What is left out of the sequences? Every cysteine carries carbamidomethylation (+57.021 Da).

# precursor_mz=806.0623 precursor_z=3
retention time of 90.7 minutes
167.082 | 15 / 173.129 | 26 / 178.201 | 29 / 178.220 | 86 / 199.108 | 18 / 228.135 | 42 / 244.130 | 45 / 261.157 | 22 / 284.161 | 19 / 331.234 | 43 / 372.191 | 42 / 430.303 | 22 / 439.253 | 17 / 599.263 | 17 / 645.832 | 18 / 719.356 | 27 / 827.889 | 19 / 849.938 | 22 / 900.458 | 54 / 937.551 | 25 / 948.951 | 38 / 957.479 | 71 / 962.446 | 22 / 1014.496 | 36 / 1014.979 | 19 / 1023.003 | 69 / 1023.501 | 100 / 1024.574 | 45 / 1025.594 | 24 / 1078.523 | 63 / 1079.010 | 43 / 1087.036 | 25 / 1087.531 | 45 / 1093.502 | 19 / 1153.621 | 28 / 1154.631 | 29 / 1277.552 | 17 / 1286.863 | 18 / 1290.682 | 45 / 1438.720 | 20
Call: SGVQMNTNFFHESGLEAHVALK
Conf.: 0.99
Also possible: none close
Molecular formula: C106H162N30O33S; Theoretical neutral mass: 2415.1641 Da; Precursor error: +0.4 ppm; Matched intensity: 66%; Cleavages seen: 12 of 21; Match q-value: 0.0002; Protein match: Apolipoprotein B-100 (APOB, F7CEU1); Location: 893-914; Species: Macaca mulatta; Precursor neutral mass: 2415.165 Da
Peak assignments:
  228.135 internal VQ
  244.130 b3
  331.234 y3
  372.191 b4
  430.303 y4
  599.263 b6-H2O
  849.938 y15²⁺
  900.458 y16²⁺
  937.551 y9
  957.479 y17²⁺
  1014.496 y18-NH3²⁺
  1023.003 y18²⁺
  1023.501 y18²⁺ isotope
  1024.574 y10
  1078.523 y19-NH3²⁺
  1079.010 b20²⁺
  1087.036 y19²⁺
  1087.531 y19²⁺ isotope
  1153.621 y11
  1154.631 y11 isotope
  1290.682 y12

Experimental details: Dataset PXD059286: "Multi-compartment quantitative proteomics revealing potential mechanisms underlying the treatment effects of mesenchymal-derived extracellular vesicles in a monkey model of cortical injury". Species: Macaca mulatta. High Select depletion of abundant plasma proteins, detergent-cocktail extraction, precipitation and on-pellet trypsin digestion (SEPOD); nano-LC on 65 cm CSH C18 column, 180 min gradient, Orbitrap Fusion Lumos DDA, 240k MS1, HCD MS2 in Orbitrap. Sample details: material: depleted plasma; health: cortical injury of primary motor cortex; time: 14 days after injury (before second infusion). Proteins were proteolysed with trypsin. MS instrument: Orbitrap Fusion Lumos | fragmentation: HCD.